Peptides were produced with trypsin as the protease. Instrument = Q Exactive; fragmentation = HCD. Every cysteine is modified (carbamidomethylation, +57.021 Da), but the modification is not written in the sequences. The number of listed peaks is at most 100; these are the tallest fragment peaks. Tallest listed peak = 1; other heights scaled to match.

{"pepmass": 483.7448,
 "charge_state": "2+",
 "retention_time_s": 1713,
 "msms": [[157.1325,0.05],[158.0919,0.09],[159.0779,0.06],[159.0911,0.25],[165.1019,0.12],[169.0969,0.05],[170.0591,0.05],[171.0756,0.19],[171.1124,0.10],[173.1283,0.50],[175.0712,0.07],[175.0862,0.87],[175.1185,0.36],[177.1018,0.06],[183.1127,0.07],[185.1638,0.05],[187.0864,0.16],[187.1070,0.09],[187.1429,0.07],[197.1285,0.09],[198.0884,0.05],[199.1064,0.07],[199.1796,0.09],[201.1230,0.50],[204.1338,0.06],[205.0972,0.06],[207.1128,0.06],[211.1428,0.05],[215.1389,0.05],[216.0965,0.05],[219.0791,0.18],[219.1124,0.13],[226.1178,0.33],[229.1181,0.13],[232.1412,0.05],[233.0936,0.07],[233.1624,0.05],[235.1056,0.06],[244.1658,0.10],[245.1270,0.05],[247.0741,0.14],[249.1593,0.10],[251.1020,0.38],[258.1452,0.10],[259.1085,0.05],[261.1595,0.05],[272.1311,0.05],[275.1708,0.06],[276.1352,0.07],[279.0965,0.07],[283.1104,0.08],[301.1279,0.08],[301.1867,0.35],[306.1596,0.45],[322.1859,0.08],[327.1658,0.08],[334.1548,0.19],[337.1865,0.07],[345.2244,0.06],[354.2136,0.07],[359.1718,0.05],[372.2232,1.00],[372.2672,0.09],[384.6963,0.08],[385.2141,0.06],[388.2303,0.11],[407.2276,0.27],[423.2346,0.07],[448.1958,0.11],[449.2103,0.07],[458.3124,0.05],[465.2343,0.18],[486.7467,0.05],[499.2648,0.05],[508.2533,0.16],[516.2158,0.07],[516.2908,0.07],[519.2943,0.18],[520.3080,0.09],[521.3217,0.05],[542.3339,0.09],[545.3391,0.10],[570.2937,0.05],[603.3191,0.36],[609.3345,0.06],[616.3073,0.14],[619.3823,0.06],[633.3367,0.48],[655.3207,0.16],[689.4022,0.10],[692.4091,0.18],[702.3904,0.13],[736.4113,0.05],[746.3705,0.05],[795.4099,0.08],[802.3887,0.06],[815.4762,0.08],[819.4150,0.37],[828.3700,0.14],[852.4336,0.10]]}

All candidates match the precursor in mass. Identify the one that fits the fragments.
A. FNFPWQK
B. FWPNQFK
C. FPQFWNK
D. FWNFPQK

FWNFPQK (D). Ion types: b and y; matched: 2 for A, 3 for B, 3 for C and 7 for D.

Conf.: fairly confident
Peak annotations: {"372.2232": "y3", "633.3367": "y5", "306.1596": "a2", "819.4150": "y6", "159.0911": "immonium W", "334.1548": "b2", "519.2943": "y4", "616.3073": "y5-NH3", "448.1958": "b3", "258.1452": "y2-NH3", "354.2136": "y3-H2O", "275.1708": "y2", "802.3887": "y6-NH3", "359.1718": "int. NFP"}